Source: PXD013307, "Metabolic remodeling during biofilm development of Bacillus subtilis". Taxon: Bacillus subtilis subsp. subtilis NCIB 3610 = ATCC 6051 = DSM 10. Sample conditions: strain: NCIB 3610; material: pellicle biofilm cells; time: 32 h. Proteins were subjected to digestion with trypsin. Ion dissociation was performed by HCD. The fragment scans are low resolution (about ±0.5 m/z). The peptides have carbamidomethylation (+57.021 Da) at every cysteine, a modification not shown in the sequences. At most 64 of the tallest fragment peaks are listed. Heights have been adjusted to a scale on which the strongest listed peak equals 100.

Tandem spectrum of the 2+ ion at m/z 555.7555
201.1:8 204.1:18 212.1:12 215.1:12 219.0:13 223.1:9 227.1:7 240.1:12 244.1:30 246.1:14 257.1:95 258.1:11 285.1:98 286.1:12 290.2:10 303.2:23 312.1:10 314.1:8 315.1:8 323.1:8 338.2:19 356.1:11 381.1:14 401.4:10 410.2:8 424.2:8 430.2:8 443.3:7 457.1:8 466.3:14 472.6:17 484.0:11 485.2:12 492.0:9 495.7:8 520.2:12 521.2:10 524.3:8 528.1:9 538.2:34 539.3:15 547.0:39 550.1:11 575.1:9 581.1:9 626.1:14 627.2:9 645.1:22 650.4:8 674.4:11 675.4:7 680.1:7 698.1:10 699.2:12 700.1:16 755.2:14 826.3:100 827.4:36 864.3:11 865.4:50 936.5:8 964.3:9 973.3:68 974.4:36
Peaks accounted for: y2+ +VK at 246.1 | y3+ +G at 303.2 | y4+ +Y at 466.3 | y5+ +C at 626.1 | y6+ +E at 755.2 | y7+ +A at 826.3 | y8+ +F at 973.3 | b2+ +HF at 285.1 | b3+ +A at 356.1 | b4+ +E at 485.2 | b5+ +C at 645.1 | b7+ +YG at 865.4 | b8+ +V at 964.3 | b3-H2O+ at 338.2 | b7-H2O++ at 424.2 | a2+ at 257.1 | a4+ at 457.1 | prec-H2O++ at 547.0 | y7+ iso1 at 827.4 | y8+ iso1 at 974.4
Leading candidate: HFAECYGVK
Est. probability: 0.99
Next best: n/a
Molecular formula: C50H71N13O14S; Mass error: +0.0 ppm; Explained intensity: 58%; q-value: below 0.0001; Protein: Polyketide synthase PksJ (pksJ, P40806); Measured neutral mass: 1109.496 Da; Residues whose order the peaks leave open: none